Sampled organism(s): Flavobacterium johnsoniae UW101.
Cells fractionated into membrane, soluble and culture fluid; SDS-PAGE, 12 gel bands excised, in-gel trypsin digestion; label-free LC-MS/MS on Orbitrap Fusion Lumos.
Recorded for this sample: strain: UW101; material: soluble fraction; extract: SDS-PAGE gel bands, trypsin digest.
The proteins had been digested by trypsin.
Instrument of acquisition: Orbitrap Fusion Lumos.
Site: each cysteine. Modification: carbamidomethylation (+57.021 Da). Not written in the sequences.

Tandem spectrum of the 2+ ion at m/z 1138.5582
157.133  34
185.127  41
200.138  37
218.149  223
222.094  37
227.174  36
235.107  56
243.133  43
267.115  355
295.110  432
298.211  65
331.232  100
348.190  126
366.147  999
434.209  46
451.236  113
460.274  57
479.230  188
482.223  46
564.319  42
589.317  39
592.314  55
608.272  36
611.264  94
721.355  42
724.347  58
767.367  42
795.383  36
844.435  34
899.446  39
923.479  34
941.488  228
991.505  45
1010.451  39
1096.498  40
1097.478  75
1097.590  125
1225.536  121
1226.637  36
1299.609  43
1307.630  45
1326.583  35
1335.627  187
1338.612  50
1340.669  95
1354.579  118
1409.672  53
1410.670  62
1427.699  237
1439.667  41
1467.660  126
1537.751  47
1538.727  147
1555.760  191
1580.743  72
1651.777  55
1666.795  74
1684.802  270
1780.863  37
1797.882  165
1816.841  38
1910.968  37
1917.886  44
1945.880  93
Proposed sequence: MYALLEQSNERPPSAEEIAK
Match probability: 0.99
Other contenders: none close
Modifications: none | Monoisotopic mass: 2275.1154 Da | Precursor error: -6.0 ppm | Intensity explained: 83% | Bond coverage: 15 of 19 | Organism: Flavobacterium johnsoniae | Precursor neutral mass: 2275.102 Da
Annotation:
mz,ion
157.133,int AL-CO
185.127,int AL
200.138,y2-H2O
218.149,y2
227.174,int LL
235.107,int YA
243.133,int LE
267.115,a2
295.110,b2
298.211,int ALL
331.232,y3
348.190,int YAL
366.147,b3
451.236,a4
460.274,y4
479.230,b4
482.223,int PPSAE
564.319,a5
589.317,y5
592.314,b5
611.264,int PPSAEE
721.355,b6
844.435,y8
899.446,y16++
923.479,y9-H2O
941.488,y9
991.505,y18++
1097.590,y10
1226.637,y11
1307.630,a11
1335.627,b11
1340.669,y12
1410.670,y13-NH3
1427.699,y13
1537.751,y14-H2O
1538.727,y14-NH3
1555.760,y14
1666.795,y15-H2O
1684.802,y15
1780.863,y16-NH3
1797.882,y16
1816.841,b16
1910.968,y17
1917.886,a17
1945.880,b17